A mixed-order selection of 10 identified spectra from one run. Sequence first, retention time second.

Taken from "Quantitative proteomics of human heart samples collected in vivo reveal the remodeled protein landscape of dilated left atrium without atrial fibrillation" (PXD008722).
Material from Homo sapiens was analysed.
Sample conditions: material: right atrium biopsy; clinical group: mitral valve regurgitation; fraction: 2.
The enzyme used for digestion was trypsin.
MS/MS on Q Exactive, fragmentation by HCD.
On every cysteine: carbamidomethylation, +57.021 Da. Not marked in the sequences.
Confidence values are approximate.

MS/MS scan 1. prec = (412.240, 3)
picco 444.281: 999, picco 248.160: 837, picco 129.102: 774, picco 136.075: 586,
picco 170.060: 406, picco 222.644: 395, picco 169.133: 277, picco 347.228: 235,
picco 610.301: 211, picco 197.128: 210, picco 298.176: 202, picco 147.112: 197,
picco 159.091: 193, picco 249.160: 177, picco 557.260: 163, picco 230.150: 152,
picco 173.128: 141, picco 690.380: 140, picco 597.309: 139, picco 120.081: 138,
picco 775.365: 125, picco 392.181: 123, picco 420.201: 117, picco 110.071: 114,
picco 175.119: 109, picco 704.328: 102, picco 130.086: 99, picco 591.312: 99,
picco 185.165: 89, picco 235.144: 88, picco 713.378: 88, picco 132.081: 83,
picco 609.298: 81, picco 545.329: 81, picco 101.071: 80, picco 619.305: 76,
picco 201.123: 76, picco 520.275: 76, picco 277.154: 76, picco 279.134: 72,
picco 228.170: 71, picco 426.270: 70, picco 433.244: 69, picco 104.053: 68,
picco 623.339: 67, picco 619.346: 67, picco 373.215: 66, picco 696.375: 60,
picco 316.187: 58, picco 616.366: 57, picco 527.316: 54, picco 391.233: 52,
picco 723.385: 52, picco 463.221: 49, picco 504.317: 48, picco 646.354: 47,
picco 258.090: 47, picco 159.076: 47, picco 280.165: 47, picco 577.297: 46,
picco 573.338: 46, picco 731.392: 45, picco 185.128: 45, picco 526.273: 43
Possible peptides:
1. VKYLDATPVTK (confident, 99%)
Explained peaks:
y1-H2O 129.102
y1-NH3 130.086
immonium Y 136.075
y1 147.112
internal PV-CO 169.133
internal VT-CO 173.128
internal PV 197.128
internal VT 201.123
y4²⁺ 222.644
b2 228.170
y2-H2O 230.150
y2 248.160
internal YL-CO 249.160
internal YL 277.154
internal TPV-H2O 280.165
internal TPV 298.176
y3 347.228
b3 391.233
internal YLD 392.181
y4-H2O 426.270
y4 444.281
internal YLDA 463.221
b4 504.317
internal KYLD 520.275
y5-H2O 527.316
y5 545.329
y6 616.366
b5 619.346
b6 690.380
y7-H2O 713.378
y7 731.392
Elution time: 24.7 minutes

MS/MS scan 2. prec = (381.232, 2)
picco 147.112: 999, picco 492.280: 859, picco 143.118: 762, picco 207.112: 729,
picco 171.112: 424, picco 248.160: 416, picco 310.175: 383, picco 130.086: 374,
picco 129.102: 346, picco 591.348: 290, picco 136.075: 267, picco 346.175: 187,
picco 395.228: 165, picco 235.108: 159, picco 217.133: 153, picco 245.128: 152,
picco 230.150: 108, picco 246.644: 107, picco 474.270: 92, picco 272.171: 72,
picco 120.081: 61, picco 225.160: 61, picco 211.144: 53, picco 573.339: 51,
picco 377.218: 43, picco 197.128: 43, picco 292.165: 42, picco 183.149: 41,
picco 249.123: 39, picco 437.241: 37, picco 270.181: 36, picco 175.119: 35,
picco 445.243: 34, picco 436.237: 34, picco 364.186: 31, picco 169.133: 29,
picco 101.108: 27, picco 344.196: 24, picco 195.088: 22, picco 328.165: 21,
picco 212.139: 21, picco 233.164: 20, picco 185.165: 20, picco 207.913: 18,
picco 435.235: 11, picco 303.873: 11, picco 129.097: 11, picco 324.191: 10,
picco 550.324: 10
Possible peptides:
1. GLVPFTK (confident, 98%)
Explained peaks:
immonium K 101.108
immonium F 120.081
y1-H2O 129.102
y1-NH3 130.086
a2 143.118
y1 147.112
internal VP-CO 169.133
b2 171.112
internal VP 197.128
internal PF-CO 217.133
y2-H2O 230.150
internal PF 245.128
y4²⁺ 246.644
y2 248.160
internal FT 249.123
b3 270.181
internal PFT-H2O 328.165
internal VPF 344.196
internal PFT 346.175
y3-H2O 377.218
y3 395.228
internal VPFT 445.243
y4-H2O 474.270
y4 492.280
y5-H2O 573.339
y5 591.348
Elution time: 35.0 minutes

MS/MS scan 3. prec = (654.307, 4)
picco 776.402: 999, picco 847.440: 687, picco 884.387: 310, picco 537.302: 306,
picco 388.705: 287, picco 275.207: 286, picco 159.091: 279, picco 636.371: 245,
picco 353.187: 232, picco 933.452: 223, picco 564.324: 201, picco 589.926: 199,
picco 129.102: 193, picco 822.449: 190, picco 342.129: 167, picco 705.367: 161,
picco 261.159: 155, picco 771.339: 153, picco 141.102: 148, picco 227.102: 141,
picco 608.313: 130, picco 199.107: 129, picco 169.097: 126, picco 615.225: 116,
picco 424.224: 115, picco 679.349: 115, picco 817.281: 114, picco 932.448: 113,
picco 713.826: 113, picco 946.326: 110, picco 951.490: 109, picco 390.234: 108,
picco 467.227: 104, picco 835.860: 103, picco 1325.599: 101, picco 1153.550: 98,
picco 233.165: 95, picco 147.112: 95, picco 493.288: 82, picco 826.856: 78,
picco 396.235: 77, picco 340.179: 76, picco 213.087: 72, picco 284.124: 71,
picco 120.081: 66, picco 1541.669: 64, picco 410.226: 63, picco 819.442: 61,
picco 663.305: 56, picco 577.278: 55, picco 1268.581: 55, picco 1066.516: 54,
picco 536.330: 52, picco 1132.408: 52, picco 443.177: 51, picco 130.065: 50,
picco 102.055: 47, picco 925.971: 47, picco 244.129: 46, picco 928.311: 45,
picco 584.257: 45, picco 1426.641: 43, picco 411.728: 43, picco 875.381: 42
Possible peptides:
1. APARPAPDAPEDTGDSDEWVFDKK (confident, 99%)
Explained peaks:
immonium E 102.055
immonium F 120.081
y1-H2O 129.102
a2 141.102
y1 147.112
immonium W 159.091
b2 169.097
internal PE-CO 199.107
internal PD 213.087
internal PE 227.102
internal DK 244.129
y2 275.207
internal APD 284.124
internal PED 342.129
b8²⁺ 388.705
y3 390.234
b4 396.235
y6²⁺ 411.728
b9²⁺ 424.224
internal PEDT 443.177
b5 493.288
a6 536.330
y4 537.302
b6 564.324
y9²⁺ 577.278
y15³⁺ 589.926
internal PEDTGD 615.225
y5 636.371
y11²⁺ 663.305
y12²⁺ 713.826
y13²⁺ 771.339
b8 776.402
a9 819.442
y6 822.449
y14-H2O²⁺ 826.856
y14²⁺ 835.860
b9 847.440
y15-H2O²⁺ 875.381
y15²⁺ 884.387
y7 951.490
y8 1066.516
y9 1153.550
y10 1268.581
y11 1325.599
y12 1426.641
y13 1541.669
Elution time: 35.3 minutes

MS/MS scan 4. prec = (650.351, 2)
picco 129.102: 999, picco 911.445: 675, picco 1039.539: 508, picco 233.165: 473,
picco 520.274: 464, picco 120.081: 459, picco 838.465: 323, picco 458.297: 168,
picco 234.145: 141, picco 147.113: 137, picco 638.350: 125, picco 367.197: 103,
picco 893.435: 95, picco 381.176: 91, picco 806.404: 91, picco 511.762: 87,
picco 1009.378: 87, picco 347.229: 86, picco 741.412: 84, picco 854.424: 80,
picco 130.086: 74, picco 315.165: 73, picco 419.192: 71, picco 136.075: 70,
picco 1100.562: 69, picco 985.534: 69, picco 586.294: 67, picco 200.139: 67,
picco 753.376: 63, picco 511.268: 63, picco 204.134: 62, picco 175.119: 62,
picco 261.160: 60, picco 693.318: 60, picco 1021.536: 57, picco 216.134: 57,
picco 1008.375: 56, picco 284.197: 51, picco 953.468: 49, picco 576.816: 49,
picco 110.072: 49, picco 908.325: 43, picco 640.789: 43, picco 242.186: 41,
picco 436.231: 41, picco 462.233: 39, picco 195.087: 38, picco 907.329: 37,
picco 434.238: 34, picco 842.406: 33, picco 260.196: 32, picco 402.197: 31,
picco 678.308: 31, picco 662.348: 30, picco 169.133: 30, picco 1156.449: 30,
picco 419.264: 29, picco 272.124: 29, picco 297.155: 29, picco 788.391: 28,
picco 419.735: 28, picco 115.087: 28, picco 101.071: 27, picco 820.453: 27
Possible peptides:
1. FIKGTDYQLSK (confident, 99%)
Explained peaks:
immonium Q 101.071
immonium F 120.081
y1-H2O 129.102
y1-NH3 130.086
immonium Y 136.075
y1 147.113
y2-H2O 216.134
a2 233.165
y2 234.145
internal IK 242.186
b2 261.160
y3 347.229
internal KGTD 402.197
y9-H2O²⁺ 511.268
y9-NH3²⁺ 511.762
y9²⁺ 520.274
y10²⁺ 576.816
y5 638.350
b6 662.348
y6 753.376
y7 854.424
y8-H2O 893.435
y8 911.445
b8 953.468
y9-H2O 1021.536
y9 1039.539
Elution time: 24.6 minutes

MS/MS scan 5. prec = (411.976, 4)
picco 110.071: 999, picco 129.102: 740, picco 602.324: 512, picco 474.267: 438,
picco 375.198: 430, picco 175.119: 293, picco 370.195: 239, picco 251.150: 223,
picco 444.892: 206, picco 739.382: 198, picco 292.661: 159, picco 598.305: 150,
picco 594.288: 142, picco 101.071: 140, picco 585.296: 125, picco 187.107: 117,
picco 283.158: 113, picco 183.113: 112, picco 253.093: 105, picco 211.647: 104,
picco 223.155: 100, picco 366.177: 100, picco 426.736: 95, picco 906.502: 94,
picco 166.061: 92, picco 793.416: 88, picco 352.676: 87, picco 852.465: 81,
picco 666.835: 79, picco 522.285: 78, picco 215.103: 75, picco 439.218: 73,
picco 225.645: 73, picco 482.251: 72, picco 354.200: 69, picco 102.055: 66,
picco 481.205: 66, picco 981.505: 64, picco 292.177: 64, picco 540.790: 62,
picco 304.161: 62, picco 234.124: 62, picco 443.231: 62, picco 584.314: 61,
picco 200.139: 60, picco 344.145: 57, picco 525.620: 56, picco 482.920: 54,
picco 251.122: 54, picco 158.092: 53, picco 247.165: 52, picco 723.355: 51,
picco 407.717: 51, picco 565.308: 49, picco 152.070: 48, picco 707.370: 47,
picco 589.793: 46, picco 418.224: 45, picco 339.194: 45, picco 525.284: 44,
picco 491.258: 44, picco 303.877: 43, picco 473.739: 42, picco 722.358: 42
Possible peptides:
1. AKLHDVELHQVAER (confident, 99%)
Explained peaks:
immonium Q 101.071
immonium E 102.055
immonium H 110.071
y1-NH3 158.092
y1 175.119
b2-NH3 183.113
internal DV-CO 187.107
b2 200.139
internal DV 215.103
internal LH-CO 223.155
b4²⁺ 225.645
internal LH 251.150
internal HD 253.093
b5²⁺ 283.158
y5-H2O²⁺ 292.661
y2 304.161
internal DVE 344.145
internal LHD 366.177
y6²⁺ 370.195
y3 375.198
precursor-NH3⁴⁺ 407.717
y7-NH3²⁺ 418.224
y7²⁺ 426.736
y11³⁺ 444.892
y4 474.267
internal HDVE 481.205
y8-H2O²⁺ 482.251
y8²⁺ 491.258
b9²⁺ 522.285
y13³⁺ 525.284
y13³⁺ isotope 525.620
y9²⁺ 540.790
b5 565.308
y5-H2O 584.314
y5-NH3 585.296
y10-NH3²⁺ 589.793
y10²⁺ 598.305
y5 602.324
y11²⁺ 666.835
y6-NH3 722.358
y6 739.382
b7 793.416
y7 852.465
b8 906.502
y8 981.505
Elution time: 18.7 minutes

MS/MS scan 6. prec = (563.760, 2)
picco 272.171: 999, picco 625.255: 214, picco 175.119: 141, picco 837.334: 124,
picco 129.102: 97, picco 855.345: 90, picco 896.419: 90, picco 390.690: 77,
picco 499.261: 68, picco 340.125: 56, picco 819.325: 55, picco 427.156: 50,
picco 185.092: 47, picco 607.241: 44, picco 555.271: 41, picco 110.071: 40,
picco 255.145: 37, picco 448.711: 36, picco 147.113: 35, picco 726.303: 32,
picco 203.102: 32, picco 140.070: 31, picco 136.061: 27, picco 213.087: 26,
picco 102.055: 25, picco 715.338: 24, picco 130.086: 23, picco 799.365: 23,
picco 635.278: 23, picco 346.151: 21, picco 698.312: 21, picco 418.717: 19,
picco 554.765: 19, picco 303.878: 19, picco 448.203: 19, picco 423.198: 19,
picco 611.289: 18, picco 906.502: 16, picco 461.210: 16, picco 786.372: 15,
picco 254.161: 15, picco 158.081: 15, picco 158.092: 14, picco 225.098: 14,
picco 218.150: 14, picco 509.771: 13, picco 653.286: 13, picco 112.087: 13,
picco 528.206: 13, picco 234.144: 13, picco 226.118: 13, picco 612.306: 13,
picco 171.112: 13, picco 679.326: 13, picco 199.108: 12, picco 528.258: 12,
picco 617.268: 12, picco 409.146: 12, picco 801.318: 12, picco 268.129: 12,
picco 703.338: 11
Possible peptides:
1. ETPTSHSDPR (confident, 99%)
Explained peaks:
a1 102.055
immonium H 110.071
immonium R-NH3 112.087
y1-NH3 158.092
internal TP-CO 171.112
y1 175.119
internal TP 199.108
a2 203.102
b2-H2O 213.087
internal SH 225.098
y2-H2O 254.161
y2-NH3 255.145
y2 272.171
internal HSD 340.125
internal PTSH 423.198
internal SHSD 427.156
y8²⁺ 448.711
y5 611.289
internal PTSHSD 625.255
b6-H2O 635.278
b6 653.286
y6 698.312
y7 799.365
b8-H2O 837.334
b8 855.345
y8 896.419
Elution time: 6.3 minutes

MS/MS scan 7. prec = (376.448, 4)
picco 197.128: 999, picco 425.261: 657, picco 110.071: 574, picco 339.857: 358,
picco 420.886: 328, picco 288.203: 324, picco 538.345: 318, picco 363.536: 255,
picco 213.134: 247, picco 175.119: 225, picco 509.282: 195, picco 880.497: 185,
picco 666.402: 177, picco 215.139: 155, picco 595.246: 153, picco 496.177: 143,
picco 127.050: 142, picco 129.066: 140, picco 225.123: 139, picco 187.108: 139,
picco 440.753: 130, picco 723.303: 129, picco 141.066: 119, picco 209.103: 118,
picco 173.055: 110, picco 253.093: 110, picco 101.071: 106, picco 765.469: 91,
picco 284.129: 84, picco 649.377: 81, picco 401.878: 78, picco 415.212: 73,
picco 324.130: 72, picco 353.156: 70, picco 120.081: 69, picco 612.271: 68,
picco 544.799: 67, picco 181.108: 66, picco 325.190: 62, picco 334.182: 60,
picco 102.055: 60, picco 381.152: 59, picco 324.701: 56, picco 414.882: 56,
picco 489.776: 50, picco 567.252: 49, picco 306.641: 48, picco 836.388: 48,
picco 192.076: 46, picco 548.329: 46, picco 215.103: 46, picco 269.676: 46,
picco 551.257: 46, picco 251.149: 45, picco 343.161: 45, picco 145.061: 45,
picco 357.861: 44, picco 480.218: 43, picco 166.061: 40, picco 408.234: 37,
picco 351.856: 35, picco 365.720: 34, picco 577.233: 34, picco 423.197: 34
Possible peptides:
1. ELGDAHDVQIHLR (confident, 99%)
Explained peaks:
immonium Q 101.071
a1 102.055
immonium H 110.071
internal GD-CO 145.061
internal GD 173.055
y1 175.119
internal AH-CO 181.108
internal DV-CO 187.108
internal AH 209.103
y3²⁺ 213.134
internal DV 215.103
a2 215.139
b2-H2O 225.123
internal IH 251.149
internal HD 253.093
y4²⁺ 269.676
y2 288.203
internal DAH 324.130
y5-NH3²⁺ 325.190
y8³⁺ 339.857
internal DVQ 343.161
y9³⁺ 363.536
internal GDAH 381.152
y10³⁺ 401.878
y3-NH3 408.234
y11³⁺ 420.886
internal AHDV 423.197
y3 425.261
y7²⁺ 440.753
internal HDVQ 480.218
y8²⁺ 509.282
y4 538.345
y9²⁺ 544.799
y5-NH3 649.377
y5 666.402
y6 765.469
y7 880.497
Elution time: 30.5 minutes

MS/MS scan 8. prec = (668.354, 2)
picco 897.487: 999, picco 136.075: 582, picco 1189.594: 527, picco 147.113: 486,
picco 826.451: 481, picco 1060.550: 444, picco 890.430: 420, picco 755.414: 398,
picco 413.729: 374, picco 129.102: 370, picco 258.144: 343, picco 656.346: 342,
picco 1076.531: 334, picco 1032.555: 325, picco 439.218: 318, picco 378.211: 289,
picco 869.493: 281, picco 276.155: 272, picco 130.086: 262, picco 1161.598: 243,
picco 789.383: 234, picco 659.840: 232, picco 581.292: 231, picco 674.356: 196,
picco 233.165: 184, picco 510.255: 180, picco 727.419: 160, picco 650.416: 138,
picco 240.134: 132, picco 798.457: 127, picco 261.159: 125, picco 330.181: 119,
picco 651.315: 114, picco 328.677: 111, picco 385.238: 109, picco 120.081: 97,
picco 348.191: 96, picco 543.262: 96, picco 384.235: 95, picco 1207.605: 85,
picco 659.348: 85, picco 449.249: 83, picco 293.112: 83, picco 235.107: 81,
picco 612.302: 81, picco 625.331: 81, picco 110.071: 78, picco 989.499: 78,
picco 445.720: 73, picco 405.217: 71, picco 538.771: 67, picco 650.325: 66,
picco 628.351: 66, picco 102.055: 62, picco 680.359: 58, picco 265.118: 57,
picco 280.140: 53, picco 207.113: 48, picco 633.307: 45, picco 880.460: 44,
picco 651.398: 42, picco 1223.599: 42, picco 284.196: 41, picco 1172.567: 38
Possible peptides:
1. RANSNLVAAYEK (confident, 99%)
Explained peaks:
immonium E 102.055
y1-H2O 129.102
y1-NH3 130.086
immonium Y 136.075
y1 147.113
internal AY-CO 207.113
internal AY 235.107
y2-H2O 258.144
internal YE-CO 265.118
y2 276.155
internal LVA 284.196
internal YE 293.112
b6²⁺ 328.677
b7²⁺ 378.211
b8-NH3²⁺ 405.217
b8²⁺ 413.729
y3 439.218
b9²⁺ 449.249
y4 510.255
b5 543.262
y5 581.292
a6 628.351
b6 656.346
precursor-H2O²⁺ 659.348
precursor-NH3²⁺ 659.840
y6 680.359
a7 727.419
b7 755.414
a8 798.457
b8 826.451
a9 869.493
b9-NH3 880.460
b9 897.487
a10 1032.555
b10 1060.550
a11 1161.598
b11-NH3 1172.567
b11 1189.594
Elution time: 20.8 minutes

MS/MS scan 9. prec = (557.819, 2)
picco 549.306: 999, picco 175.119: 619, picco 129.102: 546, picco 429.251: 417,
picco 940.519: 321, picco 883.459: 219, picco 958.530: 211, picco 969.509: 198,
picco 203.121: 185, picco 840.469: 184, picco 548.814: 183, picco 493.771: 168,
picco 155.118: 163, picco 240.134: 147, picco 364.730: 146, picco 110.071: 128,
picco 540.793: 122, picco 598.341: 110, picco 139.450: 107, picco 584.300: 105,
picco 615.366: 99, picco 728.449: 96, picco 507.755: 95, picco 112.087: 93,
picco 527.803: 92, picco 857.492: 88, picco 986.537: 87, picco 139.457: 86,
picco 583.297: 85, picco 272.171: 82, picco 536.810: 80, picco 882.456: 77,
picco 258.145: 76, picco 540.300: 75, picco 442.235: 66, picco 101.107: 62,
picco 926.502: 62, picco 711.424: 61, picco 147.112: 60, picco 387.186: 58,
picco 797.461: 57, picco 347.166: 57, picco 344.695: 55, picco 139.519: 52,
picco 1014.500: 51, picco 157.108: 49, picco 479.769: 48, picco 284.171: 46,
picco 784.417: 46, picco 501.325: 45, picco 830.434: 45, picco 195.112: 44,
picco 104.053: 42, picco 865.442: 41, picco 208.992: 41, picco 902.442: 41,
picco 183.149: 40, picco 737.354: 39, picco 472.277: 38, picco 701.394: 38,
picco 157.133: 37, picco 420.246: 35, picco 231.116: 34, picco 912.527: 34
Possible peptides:
1. KEELNAVRR (confident, 99%)
Explained peaks:
a1 101.107
immonium R-NH3 112.087
y1-H2O 157.108
y1 175.119
b2-H2O 240.134
b2 258.145
y6²⁺ 364.730
b3 387.186
y7-H2O²⁺ 420.246
y7²⁺ 429.251
y8²⁺ 493.771
y4 501.325
precursor-H2O²⁺ 548.814
precursor-NH3²⁺ 549.306
y5-NH3 598.341
y5 615.366
y6-NH3 711.424
y6 728.449
b7 784.417
y7-NH3 840.469
y7 857.492
a8 912.527
b8 940.519
y8-NH3 969.509
y8 986.537
Elution time: 8.4 minutes

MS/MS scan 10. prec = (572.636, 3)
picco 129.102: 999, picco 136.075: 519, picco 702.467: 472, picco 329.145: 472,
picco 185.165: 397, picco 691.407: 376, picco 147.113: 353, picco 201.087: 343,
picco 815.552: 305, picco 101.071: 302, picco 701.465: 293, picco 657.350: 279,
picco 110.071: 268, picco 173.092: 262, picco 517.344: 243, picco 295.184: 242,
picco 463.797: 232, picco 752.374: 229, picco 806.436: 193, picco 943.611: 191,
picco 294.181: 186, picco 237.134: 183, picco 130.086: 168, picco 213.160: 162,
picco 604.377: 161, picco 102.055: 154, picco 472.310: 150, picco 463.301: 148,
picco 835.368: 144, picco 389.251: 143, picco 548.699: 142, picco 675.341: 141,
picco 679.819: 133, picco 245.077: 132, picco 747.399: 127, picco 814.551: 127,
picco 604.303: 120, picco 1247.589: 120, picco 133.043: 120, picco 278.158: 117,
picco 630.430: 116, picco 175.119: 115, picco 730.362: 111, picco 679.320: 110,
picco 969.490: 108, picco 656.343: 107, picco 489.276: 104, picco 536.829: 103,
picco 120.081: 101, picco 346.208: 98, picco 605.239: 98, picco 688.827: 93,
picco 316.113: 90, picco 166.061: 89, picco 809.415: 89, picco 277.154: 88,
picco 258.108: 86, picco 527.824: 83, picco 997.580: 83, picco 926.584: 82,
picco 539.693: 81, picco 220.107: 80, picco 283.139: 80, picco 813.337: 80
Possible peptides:
1. VLKQYDYDSSTIRK (confident, 99%)
Explained peaks:
immonium Q 101.071
y1-H2O 129.102
y1-NH3 130.086
immonium Y 136.075
y1 147.113
a2 185.165
b2 213.160
y5-NH3²⁺ 294.181
y6²⁺ 346.208
y4 517.344
y5 604.377
y11-H2O²⁺ 679.320
y11-NH3²⁺ 679.819
y6 691.407
b6 747.399
y12²⁺ 752.374
y7 806.436
y8 969.490
y10 1247.589
Elution time: 20.7 minutes